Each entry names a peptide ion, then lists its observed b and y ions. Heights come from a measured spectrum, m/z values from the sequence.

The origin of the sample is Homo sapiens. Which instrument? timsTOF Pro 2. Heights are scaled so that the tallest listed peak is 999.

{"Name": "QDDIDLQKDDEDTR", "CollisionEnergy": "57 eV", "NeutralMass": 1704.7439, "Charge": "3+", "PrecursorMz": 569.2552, "ions": [[244.0928, 764, "b2"], [276.1666, 568, "y2"], [318.1352, 274, "y5++"], [391.1936, 558, "y3"], [520.2361, 627, "y4"], [635.2631, 607, "y5"], [700.3148, 362, "b6"], [750.2900, 999, "y6"], [878.3850, 176, "y7"], [1006.4436, 362, "y8"]]}

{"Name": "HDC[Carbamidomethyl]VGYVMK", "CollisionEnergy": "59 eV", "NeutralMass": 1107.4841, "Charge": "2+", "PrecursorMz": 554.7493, "ions": [[253.0931, 999, "b2"], [278.1533, 129, "y2"], [377.2217, 22, "y3"], [413.1238, 420, "b3"], [512.1922, 283, "b4"], [540.2850, 65, "y4"], [569.2137, 347, "b5"], [597.3065, 75, "y5"], [696.3749, 99, "y6"], [732.2770, 326, "b6"], [831.3454, 89, "b7"], [971.4325, 80, "y8"]]}

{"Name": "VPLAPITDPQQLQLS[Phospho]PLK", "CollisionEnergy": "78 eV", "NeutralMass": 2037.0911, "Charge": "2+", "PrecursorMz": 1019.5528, "ions": [[197.1284, 135, "b2"], [260.1969, 135, "y2"], [310.2125, 294, "b3"], [357.2496, 304, "y3"], [381.2496, 999, "b4"], [478.3024, 156, "b5"], [524.2480, 131, "y4"], [591.3865, 195, "b6"], [637.3320, 116, "y5"], [692.4341, 77, "b7"], [765.3906, 90, "y6"], [807.4611, 302, "b8"], [878.4747, 133, "y7"], [1006.5333, 152, "y8"], [1032.5724, 86, "b10"], [1134.5918, 21, "y9"], [1160.6310, 124, "b11"], [1231.6447, 281, "y10"], [1273.7151, 146, "b12"], [1346.6715, 141, "y11"], [1447.7192, 169, "y12"], [1514.8577, 43, "b14"], [1560.8033, 165, "y13"], [1657.8561, 77, "y14"], [1728.8932, 111, "y15"], [1841.9773, 129, "y16"]]}